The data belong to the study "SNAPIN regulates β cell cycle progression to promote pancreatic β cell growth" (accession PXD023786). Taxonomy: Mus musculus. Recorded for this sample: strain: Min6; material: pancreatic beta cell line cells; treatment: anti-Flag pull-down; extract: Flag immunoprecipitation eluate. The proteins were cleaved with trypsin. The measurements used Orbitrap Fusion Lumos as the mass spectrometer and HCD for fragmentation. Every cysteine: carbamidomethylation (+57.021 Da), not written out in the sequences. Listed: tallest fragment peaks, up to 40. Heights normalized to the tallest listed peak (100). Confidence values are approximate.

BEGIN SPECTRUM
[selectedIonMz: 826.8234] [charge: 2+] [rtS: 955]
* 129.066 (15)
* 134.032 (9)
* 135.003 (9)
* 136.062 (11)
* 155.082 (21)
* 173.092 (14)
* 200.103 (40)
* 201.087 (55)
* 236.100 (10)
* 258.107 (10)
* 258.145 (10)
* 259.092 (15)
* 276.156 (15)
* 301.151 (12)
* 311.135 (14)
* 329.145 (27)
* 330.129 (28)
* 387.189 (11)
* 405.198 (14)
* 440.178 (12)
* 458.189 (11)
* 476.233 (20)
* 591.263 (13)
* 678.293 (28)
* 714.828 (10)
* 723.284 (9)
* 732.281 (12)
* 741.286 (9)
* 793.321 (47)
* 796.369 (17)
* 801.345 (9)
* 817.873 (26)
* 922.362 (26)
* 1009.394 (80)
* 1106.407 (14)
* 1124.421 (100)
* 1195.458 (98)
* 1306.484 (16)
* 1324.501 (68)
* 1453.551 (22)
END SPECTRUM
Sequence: GAAEEADSEDSDAEEK
How sure: near certain, 99%
Alternatives: none in contention
Formula: C63H97N17O35
Calculated mass: 1651.6333 Da
Precursor error: -0.6 ppm
Matched intensity: 84%
Bonds covered: 13 of 15
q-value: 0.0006
Protein: Tuftelin-interacting protein 11 (Tfip11, Q9ERA6)
Location: 89-104
Residues whose order the peaks leave open: G1-A2, E15-K16
Assigned peaks:
| m/z | ion |
|---|---|
| 129.066 | b2 |
| 173.092 | int(AE-CO) |
| 200.103 | b3 |
| 201.087 | int(AE) |
| 258.145 | y2-H2O |
| 259.092 | int(EE) |
| 276.156 | y2 |
| 301.151 | a4 |
| 311.135 | b4-H2O |
| 329.145 | b4 |
| 330.129 | int(AEE) |
| 387.189 | y3-H2O |
| 405.198 | y3 |
| 440.178 | b5-H2O |
| 458.189 | b5 |
| 476.233 | y4 |
| 591.263 | y5 |
| 678.293 | y6 |
| 793.321 | y7 |
| 922.362 | y8 |
| 1009.394 | y9 |
| 1106.407 | y10-H2O |
| 1124.421 | y10 |
| 1195.458 | y11 |
| 1306.484 | y12-H2O |
| 1324.501 | y12 |
| 1453.551 | y13 |